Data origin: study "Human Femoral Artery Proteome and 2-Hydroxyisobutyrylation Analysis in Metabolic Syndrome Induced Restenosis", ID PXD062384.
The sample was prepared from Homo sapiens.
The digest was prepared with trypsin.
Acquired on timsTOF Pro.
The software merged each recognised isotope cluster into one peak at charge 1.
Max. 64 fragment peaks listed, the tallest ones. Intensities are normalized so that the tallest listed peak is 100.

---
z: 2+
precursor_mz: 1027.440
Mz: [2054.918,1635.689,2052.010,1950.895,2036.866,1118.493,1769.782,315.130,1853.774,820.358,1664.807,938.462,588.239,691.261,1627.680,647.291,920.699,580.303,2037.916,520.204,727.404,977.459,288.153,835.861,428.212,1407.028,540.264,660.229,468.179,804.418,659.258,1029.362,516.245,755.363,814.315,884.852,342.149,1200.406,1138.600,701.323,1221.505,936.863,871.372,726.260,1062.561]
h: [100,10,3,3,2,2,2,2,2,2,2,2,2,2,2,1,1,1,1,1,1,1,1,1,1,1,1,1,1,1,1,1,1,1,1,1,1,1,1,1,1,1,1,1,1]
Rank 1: SISMPMWDEEEDEEAKK, probability 85% / something unlisted, probability 15%
Modifications: none | Chemical formula: C86H132N20O34S2 | Calculated monoisotopic mass: 2052.8656 Da | Explained intensity: 10% | Bond coverage: 7 of 16 | Species: Homo sapiens | Neutral mass: 2052.865 Da | Peptide ends: one end was not made by the enzyme | Order not shown by the fragments: S1-I2, D8-E9, E10-K17
Peak labels: 977.459 = y8, 1221.505 = y10, 1635.689 = y13, 1853.774 = y15, 288.153 = b3, 516.245 = b5, 647.291 = b6